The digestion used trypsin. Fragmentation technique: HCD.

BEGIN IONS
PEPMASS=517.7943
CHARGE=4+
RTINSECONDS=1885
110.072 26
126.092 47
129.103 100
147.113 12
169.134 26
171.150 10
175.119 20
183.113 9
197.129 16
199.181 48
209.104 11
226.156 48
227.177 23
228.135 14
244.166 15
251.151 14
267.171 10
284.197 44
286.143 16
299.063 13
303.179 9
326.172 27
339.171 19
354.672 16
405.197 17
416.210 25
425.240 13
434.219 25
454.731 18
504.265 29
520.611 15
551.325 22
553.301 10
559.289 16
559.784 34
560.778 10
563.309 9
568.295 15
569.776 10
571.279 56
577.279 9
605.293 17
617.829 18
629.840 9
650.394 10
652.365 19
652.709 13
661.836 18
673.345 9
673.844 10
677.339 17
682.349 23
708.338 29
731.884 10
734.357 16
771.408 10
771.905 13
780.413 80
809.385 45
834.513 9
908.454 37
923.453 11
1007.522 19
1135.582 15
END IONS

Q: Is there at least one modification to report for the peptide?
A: Yes, specifically acetylation on the N-terminus.

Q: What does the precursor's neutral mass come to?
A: M = (m/z − 1.00728) × 4 = 2067.148 Da.

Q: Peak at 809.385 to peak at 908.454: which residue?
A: Between the peaks lies a gap of 99.069, matching valine (V), for which the residue mass is 99.068.

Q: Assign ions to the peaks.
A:
175.119 y1
303.179 y2
434.219 y3
571.279 y4
286.143 y4(2+)
708.338 y5
354.672 y5(2+)
809.385 y6
405.197 y6(2+)
908.454 y7
454.731 y7(2+)
1007.522 y8
504.265 y8(2+)
1135.582 y9
568.295 y9(2+)
617.829 y10(2+)
682.349 y11(2+)
731.884 y12(2+)
780.413 y13(2+)
520.611 y13(3+)
563.309 y14(3+)
284.197 b2
834.513 b7
416.210 y3-18
559.289 y9-18(2+)
559.784 y9-17(2+)
673.345 y11-18(2+)
673.844 y11-17(2+)
771.408 y13-18(2+)
771.905 y13-17(2+)
267.171 b2-17
169.134 internal-PV-28
197.129 internal-PV
226.156 internal-KP
228.135 internal-VQ
326.172 internal-PVE
425.240 internal-PVEV
553.301 internal-PVEVQ
652.365 internal-PVEVQV
110.072 imm(H)

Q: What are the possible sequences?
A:
* (+42.01)-IKPKPVEVQVVTHHMQR, probability 95%

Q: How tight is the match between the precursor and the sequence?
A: A theoretical m/z of 517.7926 puts the error at +3.4 ppm.

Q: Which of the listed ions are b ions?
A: b2 and b7.